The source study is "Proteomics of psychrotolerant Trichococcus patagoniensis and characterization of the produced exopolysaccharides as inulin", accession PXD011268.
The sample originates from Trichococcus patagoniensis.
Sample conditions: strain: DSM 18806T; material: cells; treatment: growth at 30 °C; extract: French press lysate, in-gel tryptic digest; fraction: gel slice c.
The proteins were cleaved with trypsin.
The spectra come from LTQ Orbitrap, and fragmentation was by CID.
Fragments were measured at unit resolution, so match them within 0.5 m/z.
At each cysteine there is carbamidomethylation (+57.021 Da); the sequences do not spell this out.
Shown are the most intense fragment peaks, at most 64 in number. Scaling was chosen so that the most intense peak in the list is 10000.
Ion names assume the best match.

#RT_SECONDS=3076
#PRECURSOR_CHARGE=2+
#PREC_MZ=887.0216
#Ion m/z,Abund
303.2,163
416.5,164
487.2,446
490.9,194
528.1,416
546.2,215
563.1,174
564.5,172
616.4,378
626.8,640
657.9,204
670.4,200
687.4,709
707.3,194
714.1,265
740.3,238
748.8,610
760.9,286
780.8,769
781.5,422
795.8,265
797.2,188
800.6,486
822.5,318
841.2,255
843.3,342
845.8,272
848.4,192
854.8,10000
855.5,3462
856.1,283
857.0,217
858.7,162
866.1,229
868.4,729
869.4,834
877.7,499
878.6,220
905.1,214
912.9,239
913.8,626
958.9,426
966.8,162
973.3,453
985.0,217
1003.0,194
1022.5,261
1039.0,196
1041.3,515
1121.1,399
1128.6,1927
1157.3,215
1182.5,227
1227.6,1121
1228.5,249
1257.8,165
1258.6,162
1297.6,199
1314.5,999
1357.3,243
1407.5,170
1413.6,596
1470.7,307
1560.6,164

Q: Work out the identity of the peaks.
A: 303.2 (y2); 487.2 (y4); 616.4 (y5); 687.4 (y6); 800.6 (y7); 1128.6 (y10); 1227.6 (y11); 1314.5 (y12); 657.9 (y12++); 1413.6 (y13); 780.8 (y14++); 546.2 (b5); 973.3 (b9); 1470.7 (b14); 528.1 (b5-H2O); 714.1 (b7-H2O); 843.3 (b8-NH3); 1228.5 (y11 isotope)

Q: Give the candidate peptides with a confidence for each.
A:
  IVM[Oxidation]VSVSQLIAEAIKR 0.99

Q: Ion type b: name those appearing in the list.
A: b5, b9 and b14.

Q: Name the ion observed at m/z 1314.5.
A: Peak m/z 1314.5 -> y12: the last 12 residues (SVSQLIAEAIKR), charge 1+.

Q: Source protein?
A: Ribose-phosphate pyrophosphokinase (prs, A0A2T5IPA8), residues 292 to 307.